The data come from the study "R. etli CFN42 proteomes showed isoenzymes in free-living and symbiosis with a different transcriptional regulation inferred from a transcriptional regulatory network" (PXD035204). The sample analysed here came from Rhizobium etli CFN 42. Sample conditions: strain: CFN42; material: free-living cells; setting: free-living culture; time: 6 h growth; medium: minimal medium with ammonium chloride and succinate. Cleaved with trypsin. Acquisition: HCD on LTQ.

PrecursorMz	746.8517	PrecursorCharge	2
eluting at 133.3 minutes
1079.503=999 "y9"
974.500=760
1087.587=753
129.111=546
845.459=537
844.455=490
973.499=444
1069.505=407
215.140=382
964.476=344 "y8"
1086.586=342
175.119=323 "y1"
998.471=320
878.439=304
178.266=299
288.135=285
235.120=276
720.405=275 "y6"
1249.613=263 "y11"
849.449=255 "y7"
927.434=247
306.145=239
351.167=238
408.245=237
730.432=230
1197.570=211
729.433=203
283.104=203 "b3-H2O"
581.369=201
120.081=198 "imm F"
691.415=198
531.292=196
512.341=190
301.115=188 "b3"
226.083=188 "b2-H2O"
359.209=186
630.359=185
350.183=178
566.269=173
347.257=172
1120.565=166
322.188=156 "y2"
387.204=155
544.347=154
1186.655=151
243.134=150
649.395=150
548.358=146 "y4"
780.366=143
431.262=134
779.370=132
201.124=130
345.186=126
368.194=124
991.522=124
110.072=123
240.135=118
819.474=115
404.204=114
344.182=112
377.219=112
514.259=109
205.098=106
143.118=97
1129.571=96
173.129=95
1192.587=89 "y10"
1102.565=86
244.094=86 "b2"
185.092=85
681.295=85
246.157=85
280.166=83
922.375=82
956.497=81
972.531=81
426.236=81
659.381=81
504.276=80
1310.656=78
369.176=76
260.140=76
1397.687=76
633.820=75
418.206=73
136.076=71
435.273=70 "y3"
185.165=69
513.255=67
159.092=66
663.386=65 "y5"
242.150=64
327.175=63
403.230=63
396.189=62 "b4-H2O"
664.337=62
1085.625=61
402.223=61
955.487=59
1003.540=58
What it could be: {"ENGIDDEGDLIFR": "99%"}
Elemental formula: C63H97N17O25; Calculated mass: 1491.6842 Da; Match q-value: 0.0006; From protein: DNA repair protein RecN (recN, Q2K6D1); Protein's organism: Rhizobium etli; Order not shown by the fragments: E1-N2